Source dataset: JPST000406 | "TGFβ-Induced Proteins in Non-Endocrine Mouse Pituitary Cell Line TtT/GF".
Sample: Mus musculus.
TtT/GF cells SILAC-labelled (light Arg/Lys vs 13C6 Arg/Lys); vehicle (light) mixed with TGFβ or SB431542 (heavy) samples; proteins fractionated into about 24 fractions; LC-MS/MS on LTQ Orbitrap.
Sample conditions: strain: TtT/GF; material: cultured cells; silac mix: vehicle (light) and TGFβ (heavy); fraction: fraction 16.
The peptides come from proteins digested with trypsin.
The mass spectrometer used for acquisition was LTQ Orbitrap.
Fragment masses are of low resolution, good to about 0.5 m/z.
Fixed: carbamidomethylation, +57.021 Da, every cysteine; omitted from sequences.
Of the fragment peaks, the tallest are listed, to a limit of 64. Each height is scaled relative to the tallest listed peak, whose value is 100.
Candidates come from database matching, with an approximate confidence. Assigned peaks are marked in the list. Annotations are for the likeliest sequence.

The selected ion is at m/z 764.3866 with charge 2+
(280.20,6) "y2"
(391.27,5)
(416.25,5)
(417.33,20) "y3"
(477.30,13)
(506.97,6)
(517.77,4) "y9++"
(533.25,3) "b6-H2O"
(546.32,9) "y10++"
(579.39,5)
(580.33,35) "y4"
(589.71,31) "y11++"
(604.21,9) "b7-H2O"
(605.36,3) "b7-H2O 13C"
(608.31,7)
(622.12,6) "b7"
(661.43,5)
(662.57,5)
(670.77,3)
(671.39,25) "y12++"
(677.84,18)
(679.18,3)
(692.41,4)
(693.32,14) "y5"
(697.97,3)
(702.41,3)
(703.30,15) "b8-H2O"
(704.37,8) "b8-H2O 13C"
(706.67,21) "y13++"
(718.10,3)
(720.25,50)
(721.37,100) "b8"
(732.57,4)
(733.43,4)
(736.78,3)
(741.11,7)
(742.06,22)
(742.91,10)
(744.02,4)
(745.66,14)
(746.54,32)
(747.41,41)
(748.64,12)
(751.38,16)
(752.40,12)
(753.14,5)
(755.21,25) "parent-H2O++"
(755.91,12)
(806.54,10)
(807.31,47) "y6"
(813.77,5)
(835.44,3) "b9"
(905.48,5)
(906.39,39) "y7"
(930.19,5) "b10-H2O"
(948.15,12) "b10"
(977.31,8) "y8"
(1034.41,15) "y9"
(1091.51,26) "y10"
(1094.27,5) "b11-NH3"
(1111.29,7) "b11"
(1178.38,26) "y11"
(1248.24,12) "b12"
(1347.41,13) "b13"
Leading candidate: DAYSGGAVNLYHVR(+6.02)
Confidence in the match: 99%
Elemental formula: C61[13C]6H100N20O21
Theoretical neutral mass: 1526.7573 Da
Bonds covered: 13 of 13
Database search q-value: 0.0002
Protein: Proteasome subunit beta type-5 (Psmb5, O55234)
Position in protein: 226-239
Species: Mus musculus
Precursor neutral mass: 1526.759 Da
Order not fixed by the main ion series: none